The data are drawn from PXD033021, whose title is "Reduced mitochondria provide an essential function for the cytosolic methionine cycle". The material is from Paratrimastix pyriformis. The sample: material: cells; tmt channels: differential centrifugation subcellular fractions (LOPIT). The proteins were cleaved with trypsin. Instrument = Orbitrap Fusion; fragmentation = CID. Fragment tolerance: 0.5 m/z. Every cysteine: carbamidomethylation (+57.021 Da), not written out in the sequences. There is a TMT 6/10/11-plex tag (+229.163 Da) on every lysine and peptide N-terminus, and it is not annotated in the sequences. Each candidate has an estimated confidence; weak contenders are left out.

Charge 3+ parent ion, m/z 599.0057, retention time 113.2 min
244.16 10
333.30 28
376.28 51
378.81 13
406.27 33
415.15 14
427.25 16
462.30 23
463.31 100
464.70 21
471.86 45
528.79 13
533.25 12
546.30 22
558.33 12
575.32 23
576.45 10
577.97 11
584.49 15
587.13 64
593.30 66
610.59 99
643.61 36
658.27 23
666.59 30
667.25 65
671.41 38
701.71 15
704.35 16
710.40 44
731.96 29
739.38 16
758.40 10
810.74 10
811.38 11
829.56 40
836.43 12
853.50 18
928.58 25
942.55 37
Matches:
- EQALSALNEFSK	high
Modified residues: only the fixed ones; Monoisotopic mass: 1793.9929 Da; Share of listed intensity explained: 58%; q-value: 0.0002; Source protein: Membrane-associated apoptosis protein (PAPYR_1946, A0ABQ8UUG7)
Ion assignments:
* 376.28 = y1
* 463.31 = y2
* 739.38 = y4
* 853.50 = y5
* 427.25 = y5^2
* 244.16 = b2^2
* 558.33 = b3
* 671.41 = b4
* 758.40 = b5
* 829.56 = b6
* 415.15 = b6^2
* 942.55 = b7
* 471.86 = b7^2
* 528.79 = b8^2
* 667.25 = b10^2
* 710.40 = b11^2
* 836.43 = y5-NH3
* 406.27 = b6-H2O^2
* 584.49 = b9-H2O^2
* 610.59 = y3 or y9-H2O^2